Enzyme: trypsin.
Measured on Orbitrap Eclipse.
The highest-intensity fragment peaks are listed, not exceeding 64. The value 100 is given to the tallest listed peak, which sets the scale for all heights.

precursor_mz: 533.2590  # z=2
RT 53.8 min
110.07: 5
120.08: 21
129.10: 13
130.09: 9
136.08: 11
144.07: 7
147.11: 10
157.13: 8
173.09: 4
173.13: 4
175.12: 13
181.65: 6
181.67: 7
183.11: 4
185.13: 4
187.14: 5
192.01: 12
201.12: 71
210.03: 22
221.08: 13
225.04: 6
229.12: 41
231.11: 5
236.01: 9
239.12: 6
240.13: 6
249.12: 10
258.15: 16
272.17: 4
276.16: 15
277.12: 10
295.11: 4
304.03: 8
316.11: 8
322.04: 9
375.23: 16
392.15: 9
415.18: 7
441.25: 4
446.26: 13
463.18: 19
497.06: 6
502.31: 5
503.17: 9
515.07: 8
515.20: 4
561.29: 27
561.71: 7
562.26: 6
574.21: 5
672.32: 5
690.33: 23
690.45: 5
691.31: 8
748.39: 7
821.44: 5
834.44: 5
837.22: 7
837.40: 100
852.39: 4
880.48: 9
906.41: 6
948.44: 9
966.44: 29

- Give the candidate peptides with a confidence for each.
  #1 VEFEDAVEK (0.99)

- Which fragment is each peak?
  837.40  y(7)
201.12  a(2)
229.12  b(2)
966.44  y(8)
561.29  y(5)
690.33  y(6)
120.08  Imm-F
463.18  int FEDA
258.15  y(2)-H2O
375.23  y(3)
276.16  y(2)
446.26  y(4)
129.10  y(1)-H2O
147.11  y(1)
249.12  int EF-CO
277.12  int EF
392.15  int FED
948.44  y(8)-H2O
130.09  y(1)-NH3
316.11  int EDA
415.18  int EDAV
672.32  y(6)-H2O

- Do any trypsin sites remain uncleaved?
  None present.

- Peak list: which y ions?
  y1, y2, y3, y4, y5, y6, y7 and y8.

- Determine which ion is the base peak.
  The signal at m/z 837.40 is annotated y(7): the last 7 residues (FEDAVEK), charge 1+.

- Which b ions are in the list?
  b2.